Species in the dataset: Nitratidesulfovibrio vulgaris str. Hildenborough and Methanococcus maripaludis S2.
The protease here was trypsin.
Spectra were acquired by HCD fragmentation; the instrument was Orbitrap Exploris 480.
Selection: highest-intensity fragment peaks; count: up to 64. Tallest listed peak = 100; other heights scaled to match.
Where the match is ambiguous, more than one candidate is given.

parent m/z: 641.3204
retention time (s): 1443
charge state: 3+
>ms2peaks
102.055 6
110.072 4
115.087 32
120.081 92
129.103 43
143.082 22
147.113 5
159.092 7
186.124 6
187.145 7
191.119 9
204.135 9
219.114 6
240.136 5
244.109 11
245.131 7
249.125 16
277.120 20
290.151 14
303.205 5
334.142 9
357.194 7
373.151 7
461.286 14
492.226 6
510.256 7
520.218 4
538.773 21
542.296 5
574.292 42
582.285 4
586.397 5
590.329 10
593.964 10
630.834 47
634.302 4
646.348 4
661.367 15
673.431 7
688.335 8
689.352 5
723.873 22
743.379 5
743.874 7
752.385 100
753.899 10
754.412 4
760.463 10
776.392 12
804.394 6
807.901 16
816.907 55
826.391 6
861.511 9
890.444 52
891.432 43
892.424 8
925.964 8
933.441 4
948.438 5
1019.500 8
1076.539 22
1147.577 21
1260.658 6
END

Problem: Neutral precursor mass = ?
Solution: Computed: 1920.939 Da. Method: (m/z − 1.00728) × 3.

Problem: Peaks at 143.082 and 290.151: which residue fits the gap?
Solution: A difference of 147.069 is observed; it matches phenylalanine (F), residue mass 147.068.

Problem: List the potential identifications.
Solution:
  AAFEGWLAGKDDAEASRK 0.99

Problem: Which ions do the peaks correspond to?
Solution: 102.06 imm(E); 115.09 a2; 120.08 imm(F); 129.10 y1-H2O; 143.08 b2; 147.11 y1; 159.09 imm(W); 186.12 int. GK; 191.12 int. AF-CO; 219.11 int. AF; 244.11 int. GW; 249.13 int. FE-CO; 277.12 int. FE; 290.15 b3; 334.14 int. FEG; 357.19 int. GWL; 373.15 int. EGW; 461.29 y4; 520.22 int. FEGW; 538.77 y10^2; 574.29 y11^2; 590.33 y5; 593.96 y16^3; 630.83 y12^2; 661.37 y6; 723.87 y13^2; 743.38 y14-H2O^2; 743.87 y14-NH3^2; 752.39 y14^2; 776.39 y7; 807.90 y15-H2O^2; 816.91 y15^2; 890.44 y16^2; 925.96 y17^2; 1076.54 y10; 1147.58 y11; 1260.66 y12